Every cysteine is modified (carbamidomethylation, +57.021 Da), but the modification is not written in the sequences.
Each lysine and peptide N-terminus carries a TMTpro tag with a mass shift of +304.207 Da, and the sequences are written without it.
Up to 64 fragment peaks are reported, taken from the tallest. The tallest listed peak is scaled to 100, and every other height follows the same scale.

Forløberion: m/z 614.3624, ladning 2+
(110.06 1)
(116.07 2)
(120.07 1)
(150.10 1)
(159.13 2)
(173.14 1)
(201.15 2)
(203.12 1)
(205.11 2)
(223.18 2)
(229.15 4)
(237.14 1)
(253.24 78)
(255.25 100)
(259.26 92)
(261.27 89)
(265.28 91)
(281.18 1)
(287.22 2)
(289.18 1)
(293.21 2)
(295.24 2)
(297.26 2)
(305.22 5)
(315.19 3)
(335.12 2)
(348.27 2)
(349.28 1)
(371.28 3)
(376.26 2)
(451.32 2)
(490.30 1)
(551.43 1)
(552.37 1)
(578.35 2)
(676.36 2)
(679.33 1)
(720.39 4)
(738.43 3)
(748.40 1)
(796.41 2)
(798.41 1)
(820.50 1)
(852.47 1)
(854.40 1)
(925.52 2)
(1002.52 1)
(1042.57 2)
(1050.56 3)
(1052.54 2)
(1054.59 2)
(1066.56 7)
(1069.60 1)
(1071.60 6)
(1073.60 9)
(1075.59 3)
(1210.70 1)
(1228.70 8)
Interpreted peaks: 451.32 is y1 +K, 852.47 is y6, 376.26 is b1 +A, 720.39 is b5, 578.35 is a3, 305.22 is cleaved tag
Rank 1: ATEGGGK
ID confidence: 60%
Other contenders: AASADGK (20%)
Precursor neutral mass: 1226.710 Da

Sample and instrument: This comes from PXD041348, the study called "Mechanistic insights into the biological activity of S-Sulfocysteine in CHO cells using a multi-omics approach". Biological source: Cricetulus griseus. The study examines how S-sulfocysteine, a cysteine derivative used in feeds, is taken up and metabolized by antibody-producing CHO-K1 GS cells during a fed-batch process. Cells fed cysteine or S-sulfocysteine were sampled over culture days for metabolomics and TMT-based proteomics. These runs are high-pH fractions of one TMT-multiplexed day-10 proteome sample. Recorded for this sample: run type: fraction series; strain: CHO-K1 GS; material: cells; extract: tryptic peptides, high pH reversed-phase fraction; fraction: fraction 2. The proteins had been digested by trypsin. Data acquired on timsTOF Pro.